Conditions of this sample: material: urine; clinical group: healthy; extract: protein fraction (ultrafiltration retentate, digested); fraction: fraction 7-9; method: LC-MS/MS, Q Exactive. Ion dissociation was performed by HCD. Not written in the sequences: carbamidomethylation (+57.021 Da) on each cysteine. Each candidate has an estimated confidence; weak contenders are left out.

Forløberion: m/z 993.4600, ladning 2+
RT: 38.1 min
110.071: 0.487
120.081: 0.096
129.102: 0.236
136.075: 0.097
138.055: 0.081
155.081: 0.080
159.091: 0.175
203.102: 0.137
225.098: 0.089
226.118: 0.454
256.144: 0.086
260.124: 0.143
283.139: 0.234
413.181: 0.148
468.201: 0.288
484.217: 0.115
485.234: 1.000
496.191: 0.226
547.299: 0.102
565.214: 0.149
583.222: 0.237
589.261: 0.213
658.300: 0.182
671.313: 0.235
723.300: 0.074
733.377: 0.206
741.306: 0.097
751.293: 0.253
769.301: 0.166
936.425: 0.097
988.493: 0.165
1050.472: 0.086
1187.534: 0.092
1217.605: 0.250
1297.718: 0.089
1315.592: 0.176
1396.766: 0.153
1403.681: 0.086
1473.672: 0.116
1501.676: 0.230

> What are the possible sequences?
DGWHSWPIAHQWPQGPS
Confidence: confident, 99%
Other possibilities: none close

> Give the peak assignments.
203.102 y2 +PS | 260.124 y3 +G | 485.234 y5 +PQ | 671.313 y6 +W | 936.425 y8 +HQ | 1217.605 y11 +PIA | 1403.681 y12 +W | 496.191 b4 | 583.222 b5 +S | 769.301 b6 +W | 1050.472 b9 +PIA | 1187.534 b10 +H | 1315.592 b11 +Q | 658.300 b11^2+ | 1501.676 b12 +W | 468.201 y5-NH3 | 1473.672 y13-NH3 | 565.214 b5-H2O | 751.293 b6-H2O | 741.306 a6 | 155.081 internal GP | 225.098 internal HS | 226.118 internal PQ | 283.139 internal PQG | 547.299 internal PIAHQ | 733.377 internal PIAHQW | 110.071 Imm-H | 159.091 Imm-W

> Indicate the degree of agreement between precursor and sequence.
Using the theoretical m/z of 993.4557, one obtains an error of +4.3 ppm.

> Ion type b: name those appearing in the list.
b4, b5, b6, b9, b10, b11 and b12.

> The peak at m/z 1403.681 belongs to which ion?
It is y12 at m/z 1403.681: the last 12 residues (WPIAHQWPQGPS), charge 1+.